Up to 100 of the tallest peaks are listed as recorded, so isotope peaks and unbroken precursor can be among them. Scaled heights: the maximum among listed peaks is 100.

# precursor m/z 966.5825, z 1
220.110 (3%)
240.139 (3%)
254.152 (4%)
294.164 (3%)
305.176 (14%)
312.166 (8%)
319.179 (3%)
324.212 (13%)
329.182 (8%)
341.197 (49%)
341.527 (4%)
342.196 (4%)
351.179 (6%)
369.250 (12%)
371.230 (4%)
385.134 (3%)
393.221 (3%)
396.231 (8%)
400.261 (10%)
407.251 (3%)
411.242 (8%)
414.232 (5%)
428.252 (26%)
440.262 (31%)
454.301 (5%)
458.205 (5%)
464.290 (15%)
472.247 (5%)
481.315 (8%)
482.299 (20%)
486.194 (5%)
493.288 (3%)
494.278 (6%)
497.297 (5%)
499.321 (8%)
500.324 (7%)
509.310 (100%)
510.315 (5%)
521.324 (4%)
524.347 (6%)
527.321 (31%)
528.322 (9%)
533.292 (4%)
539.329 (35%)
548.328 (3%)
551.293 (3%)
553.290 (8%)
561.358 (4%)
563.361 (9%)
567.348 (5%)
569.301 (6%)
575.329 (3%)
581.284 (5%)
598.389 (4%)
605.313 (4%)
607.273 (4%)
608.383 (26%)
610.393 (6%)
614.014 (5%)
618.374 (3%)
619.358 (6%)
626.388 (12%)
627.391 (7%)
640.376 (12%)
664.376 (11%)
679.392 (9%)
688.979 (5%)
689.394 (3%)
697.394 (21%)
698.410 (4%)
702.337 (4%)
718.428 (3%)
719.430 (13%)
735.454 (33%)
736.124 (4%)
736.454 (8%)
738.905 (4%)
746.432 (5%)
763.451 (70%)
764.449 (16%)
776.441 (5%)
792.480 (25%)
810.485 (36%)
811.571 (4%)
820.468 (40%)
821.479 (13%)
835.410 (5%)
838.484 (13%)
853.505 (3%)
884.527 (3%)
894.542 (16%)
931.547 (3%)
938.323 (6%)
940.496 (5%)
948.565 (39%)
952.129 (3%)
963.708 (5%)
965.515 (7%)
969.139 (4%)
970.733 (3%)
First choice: GVLGTVVHGK (prob. 99%)
PTMs: none | Chemical formula: C43H75N13O12 | Theoretical neutral mass: 965.5658 Da | Precursor error: +9.7 ppm | Matched intensity: 62% | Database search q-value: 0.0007 | Taxon: Homo sapiens | Measured neutral mass: 965.575 Da
Fragment assignments: 341.197 (y3); 440.262 (y4); 539.329 (y5); 640.376 (y6); 697.394 (y7); 810.485 (y8); 428.252 (b5); 527.321 (b6); 626.388 (b7); 763.451 (b8); 820.468 (b9); 679.392 (y7-H2O); 792.480 (y8-H2O); 509.310 (b6-H2O); 608.383 (b7-H2O); 400.261 (a5); 499.321 (a6); 598.389 (a7); 735.454 (a8); 948.565 (precursor-H2O); 371.230 (internal VLGT); 393.221 (internal VVHG); 342.196 (y3 iso1); 510.315 (b6-H2O iso1); 528.322 (b6 iso1); 627.391 (b7 iso1); 736.454 (a8 iso1); 764.449 (b8 iso1); 821.479 (b9 iso1)

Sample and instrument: Organism of origin: Homo sapiens. Conditions of this sample: material: pancreatic islets; clinical group: non-diabetic donor; treatment: none (untreated); extract: HLA class I-bound peptides (W6/32 immunoprecipitation). The samples were not digested with a protease. Measurements were performed with timsTOF SCP as the instrument.